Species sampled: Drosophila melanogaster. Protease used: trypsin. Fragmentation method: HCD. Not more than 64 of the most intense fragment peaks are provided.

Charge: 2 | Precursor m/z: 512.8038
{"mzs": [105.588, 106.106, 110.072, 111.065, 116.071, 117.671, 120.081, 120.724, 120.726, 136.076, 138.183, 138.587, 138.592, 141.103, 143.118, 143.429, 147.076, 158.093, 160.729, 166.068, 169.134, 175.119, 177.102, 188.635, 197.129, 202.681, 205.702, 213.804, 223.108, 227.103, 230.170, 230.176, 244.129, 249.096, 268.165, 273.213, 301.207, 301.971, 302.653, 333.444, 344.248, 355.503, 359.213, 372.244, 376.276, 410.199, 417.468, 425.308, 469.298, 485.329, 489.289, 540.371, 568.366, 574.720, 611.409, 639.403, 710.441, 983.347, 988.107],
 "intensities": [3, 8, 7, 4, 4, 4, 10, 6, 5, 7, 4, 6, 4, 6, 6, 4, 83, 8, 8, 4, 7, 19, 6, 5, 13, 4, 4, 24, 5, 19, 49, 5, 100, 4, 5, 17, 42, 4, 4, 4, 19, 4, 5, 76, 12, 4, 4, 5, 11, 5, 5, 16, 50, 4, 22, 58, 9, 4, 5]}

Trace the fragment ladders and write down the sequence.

Precursor: m/z 512.8038; charge: 2+; neutral mass: 1023.593 Da.

Reading the b ions from the N-terminus, with a proton (1.007) as the start:
b1 301.207: +300.200 = A with the terminal +229.16
b2 372.244: +71.037 = A
b3 469.298: +97.054 = P
b4 568.366: +99.068 = V
b5 639.403: +71.037 = A
b6 710.441: +71.038 = A
Taking water and the last b ion from MH+ leaves 296.15 = a gap of unknown composition

Together the steps give (tmt)-AAPVAA(296.15 Da), with each open stretch written as its mass.

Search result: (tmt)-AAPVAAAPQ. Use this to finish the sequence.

The gap of 296.15 is APQ, calculated 296.148.
The peptide's calculated mass is 1023.592 Da.

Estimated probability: 0.99
Annotated peaks: 147.076 -> y1, 169.134 -> internal PV-CO, 197.129 -> internal PV, 227.103 -> y2-NH3, 230.170 -> intact tag, 244.129 -> y2, 268.165 -> internal APV, 273.213 -> a1, 301.207 -> b1, 344.248 -> a2, 372.244 -> b2, 469.298 -> b3, 540.371 -> a4, 568.366 -> b4, 611.409 -> a5, 639.403 -> b5, 710.441 -> b6